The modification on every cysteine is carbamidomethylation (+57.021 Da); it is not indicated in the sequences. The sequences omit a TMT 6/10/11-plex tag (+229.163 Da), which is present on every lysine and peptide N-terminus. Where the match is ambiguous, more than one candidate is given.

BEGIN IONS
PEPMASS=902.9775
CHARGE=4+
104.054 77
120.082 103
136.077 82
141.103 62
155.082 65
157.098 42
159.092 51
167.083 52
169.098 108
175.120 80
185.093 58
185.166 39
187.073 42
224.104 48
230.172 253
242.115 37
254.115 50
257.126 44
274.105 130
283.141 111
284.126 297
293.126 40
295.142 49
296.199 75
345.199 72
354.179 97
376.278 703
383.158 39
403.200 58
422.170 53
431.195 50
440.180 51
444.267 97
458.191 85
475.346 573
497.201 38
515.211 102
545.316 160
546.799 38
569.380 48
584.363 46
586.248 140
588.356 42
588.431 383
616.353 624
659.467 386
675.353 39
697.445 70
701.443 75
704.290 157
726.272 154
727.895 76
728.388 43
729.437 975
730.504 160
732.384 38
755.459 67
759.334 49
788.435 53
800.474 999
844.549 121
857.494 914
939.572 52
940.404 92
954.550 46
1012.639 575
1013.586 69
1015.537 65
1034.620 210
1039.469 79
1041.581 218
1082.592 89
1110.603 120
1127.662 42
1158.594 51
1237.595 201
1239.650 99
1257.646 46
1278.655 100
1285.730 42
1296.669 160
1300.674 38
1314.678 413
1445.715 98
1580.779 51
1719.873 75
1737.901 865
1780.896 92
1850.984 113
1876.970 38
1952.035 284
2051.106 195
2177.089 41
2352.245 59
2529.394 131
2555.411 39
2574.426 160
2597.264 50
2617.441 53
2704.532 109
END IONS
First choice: DVTAIAGPSSEGMLVTLPADFSADPANAALVK with a sodium ion in place of a proton (+21.982 Da); the site is not settled (probable)
From protein: ABC-type transporter, periplasmic component: HAAT family (livK1, Q0K8G3)
Protein positions: 257-288
Species: Cupriavidus necator
Neutral mass: 3607.881 Da
Peak assignments: 104.054 [immonium M], 120.082 [immonium F], 141.103 [int(PA-CO)], 155.082 [int(GP)], 157.098 [int(PS-CO)], 167.083 [int(PS-H2O)], 169.098 [int(PA)], 185.093 [int(PS)], 187.073 [int(EG)], 224.104 [int(GPS-H2O)], 230.172 [intact tag], 242.115 [int(GPS)], 257.126 [int(ANA)], 274.105 [int(SEG)], 283.141 [int(PAN)], 284.126 [int(ADP)], 345.199 [b1], 354.179 [int(PANA)], 376.278 [y1], 431.195 [int(EGML)], 444.267 [b2], 458.191 [int(PSSEG)], 475.346 [y2], 545.316 [b3], 588.356 [a4], 588.431 [y3], 616.353 [b4], 659.467 [y4], 701.443 [a5], 729.437 [b5], 730.504 [y5], 800.474 [b6], 844.549 [y6], 857.494 [b7], 954.550 [b8], 1012.639 [y8], 1013.586 [a9], 1041.581 [b9], 1082.592 [y19++], 1110.603 [b10-H2O], 1127.662 [y9], 1239.650 [b11-H2O], 1257.646 [b11], 1285.730 [y11], 1296.669 [b12-H2O], 1314.678 [b12], 1445.715 [b13], 1737.901 [y15], 1850.984 [y16], 1952.035 [y17], 2051.106 [y18], 2177.089 [b20], 2352.245 [y21], 2597.264 [b24]

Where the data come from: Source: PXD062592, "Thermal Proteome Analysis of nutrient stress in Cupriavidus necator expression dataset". The sample was sourced from Cupriavidus necator H16. Conditions of this sample: strain: H16; material: cells. The protein sample was treated with trypsin for digestion. Acquired on Q Exactive. Multiply charged fragments may be listed at their singly charged m/z, since the data were charge-deconvoluted.